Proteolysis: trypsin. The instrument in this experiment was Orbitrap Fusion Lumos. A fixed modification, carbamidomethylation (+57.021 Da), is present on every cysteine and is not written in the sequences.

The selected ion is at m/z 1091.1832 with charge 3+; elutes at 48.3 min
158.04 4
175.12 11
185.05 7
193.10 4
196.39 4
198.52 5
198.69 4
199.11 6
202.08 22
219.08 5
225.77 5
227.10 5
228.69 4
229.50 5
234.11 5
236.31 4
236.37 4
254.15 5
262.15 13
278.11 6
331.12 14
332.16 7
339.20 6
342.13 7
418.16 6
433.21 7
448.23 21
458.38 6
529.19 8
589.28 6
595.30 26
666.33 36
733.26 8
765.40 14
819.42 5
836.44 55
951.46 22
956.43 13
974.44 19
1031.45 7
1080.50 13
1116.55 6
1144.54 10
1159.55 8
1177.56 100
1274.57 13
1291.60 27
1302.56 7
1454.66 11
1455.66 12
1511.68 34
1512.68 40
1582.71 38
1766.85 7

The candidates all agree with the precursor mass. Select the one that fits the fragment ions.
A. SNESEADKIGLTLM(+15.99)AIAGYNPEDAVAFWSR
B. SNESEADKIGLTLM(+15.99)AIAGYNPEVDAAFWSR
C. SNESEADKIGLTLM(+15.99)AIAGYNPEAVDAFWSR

A
Compare the matched b and y ions: 23 for A, 21 for B and 21 for C.

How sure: 99%
Annotated peaks:
- y1, 175.12
- b2-NH3, 185.05
- internal PE-CO, 199.11
- b2, 202.08
- internal M(+15.99)A, 219.08
- internal PE, 227.10
- y2, 262.15
- internal YN, 278.11
- b3, 331.12
- internal LM(+15.99)A, 332.16
- internal PED, 342.13
- b4, 418.16
- internal TLM(+15.99)A, 433.21
- y3, 448.23
- b5-H2O, 529.19
- y10++, 589.28
- y4, 595.30
- y5, 666.33
- b7, 733.26
- y6, 765.40
- y7-NH3, 819.42
- y7, 836.44
- y8, 951.46
- b9-H2O, 956.43
- b9, 974.44
- b10, 1031.45
- y9, 1080.50
- a11, 1116.55
- b11, 1144.54
- y10-H2O, 1159.55
- y10, 1177.56
- y11-NH3, 1274.57
- y11, 1291.60
- y12, 1454.66
- y12 13C, 1455.66
- y13, 1511.68
- y13 13C, 1512.68
- y14, 1582.71
- y16, 1766.85